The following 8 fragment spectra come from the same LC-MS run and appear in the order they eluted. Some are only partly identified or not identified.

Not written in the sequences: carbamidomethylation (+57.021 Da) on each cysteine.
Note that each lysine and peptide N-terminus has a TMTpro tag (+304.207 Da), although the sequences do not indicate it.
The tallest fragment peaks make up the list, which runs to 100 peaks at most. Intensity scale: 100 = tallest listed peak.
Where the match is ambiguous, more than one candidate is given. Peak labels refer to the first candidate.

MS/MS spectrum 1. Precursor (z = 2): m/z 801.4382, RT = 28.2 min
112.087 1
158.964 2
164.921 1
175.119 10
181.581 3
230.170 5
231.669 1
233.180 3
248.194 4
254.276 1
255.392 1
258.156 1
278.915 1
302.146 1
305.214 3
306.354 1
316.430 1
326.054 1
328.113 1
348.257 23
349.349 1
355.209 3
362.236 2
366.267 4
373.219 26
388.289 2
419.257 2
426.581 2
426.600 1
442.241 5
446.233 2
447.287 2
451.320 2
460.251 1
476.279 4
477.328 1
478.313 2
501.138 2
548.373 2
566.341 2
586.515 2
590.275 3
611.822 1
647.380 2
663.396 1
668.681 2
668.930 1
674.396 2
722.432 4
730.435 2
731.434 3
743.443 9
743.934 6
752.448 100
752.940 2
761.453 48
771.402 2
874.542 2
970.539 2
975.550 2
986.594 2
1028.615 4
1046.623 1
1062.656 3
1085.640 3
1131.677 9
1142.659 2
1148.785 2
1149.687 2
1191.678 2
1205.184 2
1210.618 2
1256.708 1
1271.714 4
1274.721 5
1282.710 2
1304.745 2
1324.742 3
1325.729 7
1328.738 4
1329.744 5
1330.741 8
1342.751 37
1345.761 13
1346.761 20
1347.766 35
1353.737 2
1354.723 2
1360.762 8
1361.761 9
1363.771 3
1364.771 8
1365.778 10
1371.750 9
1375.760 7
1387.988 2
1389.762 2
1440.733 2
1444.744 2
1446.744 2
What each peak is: {"175.119": "y1", "373.219": "y3", "362.236": "b1", "419.257": "b2", "476.279": "b3", "1062.656": "b6", "258.156": "y2-H2O", "355.209": "y3-H2O", "442.241": "y4-H3PO4", "874.542": "y5-H3PO4", "1028.615": "y7-H3PO4", "1085.640": "y8-H3PO4", "1142.659": "y9-H3PO4", "611.822": "y9-H2O^2+", "1131.677": "b7-H3PO4", "566.341": "b7-H3PO4^2+", "752.448": "precursor-H3PO4^2+", "112.087": "immonium R-NH3", "305.214": "tag ion"}
Match: GGGPGKS(ph)PTR (95%)
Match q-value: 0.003
Measured neutral mass: 1600.862 Da

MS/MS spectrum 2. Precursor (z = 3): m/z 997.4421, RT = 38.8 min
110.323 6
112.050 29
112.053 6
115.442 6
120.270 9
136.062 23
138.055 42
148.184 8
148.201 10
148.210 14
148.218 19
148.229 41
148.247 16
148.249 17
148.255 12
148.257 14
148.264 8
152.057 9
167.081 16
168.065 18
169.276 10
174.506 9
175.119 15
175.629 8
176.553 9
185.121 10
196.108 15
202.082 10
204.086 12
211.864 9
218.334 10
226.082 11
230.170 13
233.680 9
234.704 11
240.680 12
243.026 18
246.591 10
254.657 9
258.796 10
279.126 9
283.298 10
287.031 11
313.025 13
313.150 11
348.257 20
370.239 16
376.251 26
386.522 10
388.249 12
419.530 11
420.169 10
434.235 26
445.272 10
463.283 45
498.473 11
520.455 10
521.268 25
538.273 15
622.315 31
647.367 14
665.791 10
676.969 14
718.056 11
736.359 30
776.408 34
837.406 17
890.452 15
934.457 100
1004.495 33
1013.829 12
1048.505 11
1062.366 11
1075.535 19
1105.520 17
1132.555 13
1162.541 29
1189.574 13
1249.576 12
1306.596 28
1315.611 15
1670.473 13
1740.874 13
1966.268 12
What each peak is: {"175.119": "y1", "434.235": "y4", "521.268": "y5", "622.315": "y6", "736.359": "y7", "837.406": "y8", "934.457": "y9", "1048.505": "y10", "1105.520": "y11", "1162.541": "y12", "1249.576": "y13", "1306.596": "y14", "376.251": "b1", "463.283": "b2", "647.367": "b4", "776.408": "b5", "890.452": "b6", "1004.495": "b7", "1075.535": "b8", "1132.555": "b9", "1189.574": "b10", "445.272": "b2-H2O", "1315.611": "b12-H3PO4", "348.257": "a1", "202.082": "internal-GSG", "313.150": "internal-NPT"}
Match: ASPSENNAGGGS(ph)PSSGSGGNPTNTSGTTR (80%); ASPSENNAGGGSPSS(ph)GSGGNPTNTSGTTR (10%); ASPSENNAGGGSPS(ph)SGSGGNPTNTSGTTR (5%)
Localization is not certain.
Measured neutral mass: 2989.304 Da

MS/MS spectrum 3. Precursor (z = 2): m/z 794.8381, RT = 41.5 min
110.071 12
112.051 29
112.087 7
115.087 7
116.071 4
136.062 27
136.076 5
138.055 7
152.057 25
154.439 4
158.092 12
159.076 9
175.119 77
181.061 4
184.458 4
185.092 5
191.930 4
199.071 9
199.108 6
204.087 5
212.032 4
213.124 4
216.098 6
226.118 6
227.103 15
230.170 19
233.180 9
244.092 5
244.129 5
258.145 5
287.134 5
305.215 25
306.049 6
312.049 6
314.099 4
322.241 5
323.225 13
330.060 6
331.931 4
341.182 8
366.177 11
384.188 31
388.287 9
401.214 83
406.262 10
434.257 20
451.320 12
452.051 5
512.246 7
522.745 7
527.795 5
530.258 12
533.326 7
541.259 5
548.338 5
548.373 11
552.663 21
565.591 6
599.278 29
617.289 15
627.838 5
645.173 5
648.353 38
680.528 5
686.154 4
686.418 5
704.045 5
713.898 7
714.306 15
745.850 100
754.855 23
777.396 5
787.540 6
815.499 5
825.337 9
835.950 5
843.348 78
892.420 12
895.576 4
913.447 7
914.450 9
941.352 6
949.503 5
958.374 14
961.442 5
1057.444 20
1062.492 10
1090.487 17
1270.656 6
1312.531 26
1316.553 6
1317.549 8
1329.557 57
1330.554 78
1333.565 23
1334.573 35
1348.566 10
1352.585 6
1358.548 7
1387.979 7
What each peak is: {"175.119": "y1", "401.214": "y3", "530.258": "y4", "434.257": "b1", "533.326": "b2", "648.353": "b3", "777.396": "b4", "892.420": "b5", "158.092": "y1-NH3", "287.134": "y2-NH3", "384.188": "y3-NH3", "512.246": "y4-H2O", "599.278": "y5-H3PO4", "714.306": "y6-H3PO4", "843.348": "y7-H3PO4", "958.374": "y8-H3PO4", "1057.444": "y9-H3PO4", "961.442": "b6-H3PO4", "1090.487": "b7-H3PO4", "406.262": "a1", "745.850": "precursor-H3PO4^2+", "199.108": "internal-EP-CO", "227.103": "internal-EP", "112.087": "immonium R-NH3", "305.215": "tag ion"}
Match: EVDEDS(ph)EPER (99%)
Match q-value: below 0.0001
Measured neutral mass: 1587.662 Da

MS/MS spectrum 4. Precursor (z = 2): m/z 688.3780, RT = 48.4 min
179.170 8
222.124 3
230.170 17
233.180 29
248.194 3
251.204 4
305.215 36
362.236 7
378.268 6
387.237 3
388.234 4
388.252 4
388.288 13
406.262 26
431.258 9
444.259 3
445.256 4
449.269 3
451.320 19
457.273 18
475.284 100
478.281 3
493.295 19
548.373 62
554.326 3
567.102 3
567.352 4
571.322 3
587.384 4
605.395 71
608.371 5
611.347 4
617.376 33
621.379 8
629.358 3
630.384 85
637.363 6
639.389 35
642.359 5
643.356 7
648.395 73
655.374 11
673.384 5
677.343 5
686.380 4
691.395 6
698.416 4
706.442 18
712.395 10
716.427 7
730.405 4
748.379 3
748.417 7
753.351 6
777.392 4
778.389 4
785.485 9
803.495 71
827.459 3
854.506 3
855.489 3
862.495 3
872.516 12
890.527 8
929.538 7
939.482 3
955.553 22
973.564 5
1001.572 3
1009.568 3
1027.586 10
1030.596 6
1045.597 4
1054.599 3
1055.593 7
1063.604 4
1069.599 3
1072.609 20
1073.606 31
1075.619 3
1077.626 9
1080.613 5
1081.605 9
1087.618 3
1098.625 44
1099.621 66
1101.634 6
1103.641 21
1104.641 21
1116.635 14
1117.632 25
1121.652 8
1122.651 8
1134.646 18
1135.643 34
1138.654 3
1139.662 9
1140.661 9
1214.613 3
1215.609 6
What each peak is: {"451.320": "y1", "548.373": "y2", "605.395": "y3", "706.442": "y4", "803.495": "y5", "406.262": "b1", "587.384": "y3-H2O", "785.485": "y5-H2O", "872.516": "y6-H3PO4", "475.284": "b2-H3PO4", "673.384": "b4-H3PO4", "753.351": "b4-H2O", "730.405": "b5-H3PO4", "827.459": "b6-H3PO4", "378.268": "a1", "639.389": "precursor-H3PO4^2+", "305.215": "tag ion"}
Match: TS(ph)PTGPK (98%)
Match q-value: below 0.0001
Measured neutral mass: 1374.741 Da

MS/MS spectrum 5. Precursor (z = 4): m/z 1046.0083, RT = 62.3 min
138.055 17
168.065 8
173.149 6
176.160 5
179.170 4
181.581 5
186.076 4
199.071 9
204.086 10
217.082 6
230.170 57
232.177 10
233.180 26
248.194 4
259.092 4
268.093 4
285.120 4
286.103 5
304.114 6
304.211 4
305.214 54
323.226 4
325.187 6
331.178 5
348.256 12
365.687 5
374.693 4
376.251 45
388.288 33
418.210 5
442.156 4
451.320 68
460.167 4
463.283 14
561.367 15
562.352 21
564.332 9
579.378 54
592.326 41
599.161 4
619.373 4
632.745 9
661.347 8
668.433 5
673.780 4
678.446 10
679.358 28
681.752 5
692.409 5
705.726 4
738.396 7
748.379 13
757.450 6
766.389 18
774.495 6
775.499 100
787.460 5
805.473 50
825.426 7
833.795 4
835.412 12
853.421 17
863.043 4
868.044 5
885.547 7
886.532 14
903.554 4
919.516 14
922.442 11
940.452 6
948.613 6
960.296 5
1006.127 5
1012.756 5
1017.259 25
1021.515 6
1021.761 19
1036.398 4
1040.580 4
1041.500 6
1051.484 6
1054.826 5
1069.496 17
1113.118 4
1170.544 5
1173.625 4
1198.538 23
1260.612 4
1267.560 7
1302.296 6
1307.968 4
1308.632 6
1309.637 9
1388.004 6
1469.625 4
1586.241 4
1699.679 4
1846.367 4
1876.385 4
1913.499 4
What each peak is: {"451.320": "y1", "579.378": "y2", "678.446": "y3", "775.499": "y4", "903.554": "y5", "668.433": "y6^2+", "948.613": "y8^2+", "632.745": "y8^3+", "1006.127": "y9^2+", "833.795": "y13^3+", "376.251": "b1", "463.283": "b2", "592.326": "b3", "679.358": "b4", "766.389": "b5", "853.421": "b6", "940.452": "b7", "1069.496": "b8", "1198.538": "b9", "561.367": "y2-H2O", "562.352": "y2-NH3", "886.532": "y5-NH3", "661.347": "b4-H2O", "748.379": "b5-H2O", "835.412": "b6-H2O", "922.442": "b7-H2O", "1051.484": "b8-H2O", "1267.560": "b10-H3PO4", "1469.625": "b12-H3PO4", "1699.679": "b14-H3PO4", "348.256": "a1", "564.332": "a3", "738.396": "a5", "825.426": "a6", "1170.544": "a9", "1021.515": "precursor-H3PO4^4+", "1041.500": "precursor-H2O^4+", "199.071": "internal-SE-H2O", "217.082": "internal-SE", "259.092": "internal-EE", "286.103": "internal-SES-H2O", "304.114": "internal-SES", "325.187": "internal-QPV", "305.214": "tag ion", "1021.761": "precursor-H3PO4^4+ 13C"}
Match: ASESSSSEES(ph)SDDDDEEDQKKQPVQK (55%); ASESSSSEESS(ph)DDDDEEDQKKQPVQK (45%)
Localization is not certain.
Measured neutral mass: 4180.004 Da

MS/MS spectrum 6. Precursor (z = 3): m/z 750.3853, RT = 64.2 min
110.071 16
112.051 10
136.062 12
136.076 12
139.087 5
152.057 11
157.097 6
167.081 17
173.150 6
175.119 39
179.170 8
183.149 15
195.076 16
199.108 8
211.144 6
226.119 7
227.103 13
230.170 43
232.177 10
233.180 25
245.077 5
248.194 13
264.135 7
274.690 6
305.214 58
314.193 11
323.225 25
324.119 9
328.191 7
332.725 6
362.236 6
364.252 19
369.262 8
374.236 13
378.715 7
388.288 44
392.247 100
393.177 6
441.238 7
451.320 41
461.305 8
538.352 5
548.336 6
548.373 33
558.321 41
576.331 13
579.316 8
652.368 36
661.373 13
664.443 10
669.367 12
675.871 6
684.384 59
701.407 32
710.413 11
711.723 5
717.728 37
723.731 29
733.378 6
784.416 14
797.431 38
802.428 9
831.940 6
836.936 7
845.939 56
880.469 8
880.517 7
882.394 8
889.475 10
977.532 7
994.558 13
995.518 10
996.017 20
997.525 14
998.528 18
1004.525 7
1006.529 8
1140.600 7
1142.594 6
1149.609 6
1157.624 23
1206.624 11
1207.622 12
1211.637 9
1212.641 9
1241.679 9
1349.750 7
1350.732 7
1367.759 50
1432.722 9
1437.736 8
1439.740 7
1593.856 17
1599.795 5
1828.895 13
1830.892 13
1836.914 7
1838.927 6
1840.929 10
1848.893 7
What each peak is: {"175.119": "y1", "664.443": "y3", "332.725": "y3^2+", "880.517": "y5", "994.558": "y6", "1157.624": "y7", "579.316": "y7^2+", "1367.759": "y9", "684.384": "y9^2+", "1593.856": "y11", "797.431": "y11^2+", "392.247": "b1", "882.394": "b5", "977.532": "y6-NH3", "1140.600": "y7-NH3", "1349.750": "y9-H2O", "1350.732": "y9-NH3", "675.871": "y9-NH3^2+", "831.940": "y12-H3PO4^2+", "880.469": "y13-H3PO4^2+", "558.321": "b3-H3PO4", "784.416": "b5-H3PO4", "364.252": "a1", "461.305": "a2", "717.728": "precursor-H3PO4^3+", "136.076": "immonium Y", "305.214": "tag ion"}
Match: SPS(ph)PEPIYNSEGKR (99%)
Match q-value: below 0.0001
Measured neutral mass: 2248.134 Da

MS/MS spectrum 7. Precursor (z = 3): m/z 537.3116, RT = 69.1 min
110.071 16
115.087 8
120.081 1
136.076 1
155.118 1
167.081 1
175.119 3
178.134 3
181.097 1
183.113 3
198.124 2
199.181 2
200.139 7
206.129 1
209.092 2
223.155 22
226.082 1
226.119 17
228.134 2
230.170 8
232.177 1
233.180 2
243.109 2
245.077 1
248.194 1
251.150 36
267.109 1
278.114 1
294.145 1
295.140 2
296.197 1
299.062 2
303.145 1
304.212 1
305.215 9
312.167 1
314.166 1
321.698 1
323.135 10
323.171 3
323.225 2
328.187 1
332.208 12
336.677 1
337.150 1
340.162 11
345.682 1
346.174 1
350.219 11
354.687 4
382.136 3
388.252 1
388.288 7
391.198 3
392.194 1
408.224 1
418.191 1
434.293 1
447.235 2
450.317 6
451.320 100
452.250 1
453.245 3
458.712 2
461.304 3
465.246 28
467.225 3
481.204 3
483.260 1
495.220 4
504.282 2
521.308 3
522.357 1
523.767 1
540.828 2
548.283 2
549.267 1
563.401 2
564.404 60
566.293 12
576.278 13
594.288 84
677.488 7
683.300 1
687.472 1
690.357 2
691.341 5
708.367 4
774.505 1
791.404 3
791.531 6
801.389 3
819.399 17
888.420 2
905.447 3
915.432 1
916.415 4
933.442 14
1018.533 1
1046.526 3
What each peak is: {"451.320": "y1", "564.404": "y2", "677.488": "y3", "791.531": "y4", "819.399": "b4", "933.442": "b5", "1046.526": "b6", "434.293": "y1-NH3", "774.505": "y4-NH3", "801.389": "b4-H2O", "915.432": "b5-H2O", "916.415": "b5-NH3", "791.404": "a4", "905.447": "a5", "1018.533": "a6", "120.081": "immonium F", "305.215": "tag ion"}
Match: ST(ph)FVNILK (65%); S(ph)TFVNILK (35%)
Localization is not certain.
Measured neutral mass: 1608.913 Da

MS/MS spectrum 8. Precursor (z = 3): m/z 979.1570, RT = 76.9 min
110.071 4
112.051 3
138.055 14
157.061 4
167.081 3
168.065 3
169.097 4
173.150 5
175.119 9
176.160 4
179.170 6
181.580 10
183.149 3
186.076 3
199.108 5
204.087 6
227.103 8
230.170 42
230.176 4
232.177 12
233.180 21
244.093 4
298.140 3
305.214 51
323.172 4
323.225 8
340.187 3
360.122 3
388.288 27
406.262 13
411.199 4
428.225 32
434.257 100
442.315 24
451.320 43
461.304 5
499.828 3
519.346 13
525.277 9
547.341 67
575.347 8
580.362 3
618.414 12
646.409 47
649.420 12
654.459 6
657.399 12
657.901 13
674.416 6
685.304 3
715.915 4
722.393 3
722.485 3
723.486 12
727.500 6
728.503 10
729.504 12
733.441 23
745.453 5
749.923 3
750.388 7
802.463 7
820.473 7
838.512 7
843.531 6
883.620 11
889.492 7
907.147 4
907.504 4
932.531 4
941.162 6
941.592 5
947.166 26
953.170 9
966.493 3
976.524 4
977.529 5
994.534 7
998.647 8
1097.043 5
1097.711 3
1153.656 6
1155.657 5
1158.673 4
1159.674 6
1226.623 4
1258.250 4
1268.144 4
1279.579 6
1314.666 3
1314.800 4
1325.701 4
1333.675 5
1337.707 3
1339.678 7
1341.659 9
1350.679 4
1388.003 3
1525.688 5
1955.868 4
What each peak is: {"451.320": "y1", "883.620": "y2", "442.315": "y2^2+", "998.647": "y3", "499.828": "y3^2+", "1097.711": "y4", "657.399": "y6^2+", "434.257": "b1", "547.341": "b2", "646.409": "b3", "733.441": "b4", "820.473": "b5", "907.504": "b6", "994.534": "b7", "802.463": "b5-H2O", "889.492": "b6-H2O", "976.524": "b7-H2O", "406.262": "a1", "519.346": "a2", "618.414": "a3", "305.214": "tag ion", "657.901": "y6^2+ 13C"}
Match: ELVSSSSS(ph)GSDSDSEVDKK (45%); ELVSSSSSGS(ph)DSDSEVDKK (25%); ELVSSSSSGSDS(ph)DSEVDKK (20%)
Localization is not certain.
Measured neutral mass: 2934.449 Da

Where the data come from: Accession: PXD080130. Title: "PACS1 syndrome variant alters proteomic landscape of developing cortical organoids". Sample species: Homo sapiens. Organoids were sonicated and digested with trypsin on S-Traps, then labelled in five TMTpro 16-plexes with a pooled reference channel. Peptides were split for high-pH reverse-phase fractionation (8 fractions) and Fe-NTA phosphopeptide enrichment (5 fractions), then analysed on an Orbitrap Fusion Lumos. The sample: material: cortical organoids. Proteins were proteolysed with trypsin. Measured on Orbitrap Fusion Lumos (HCD).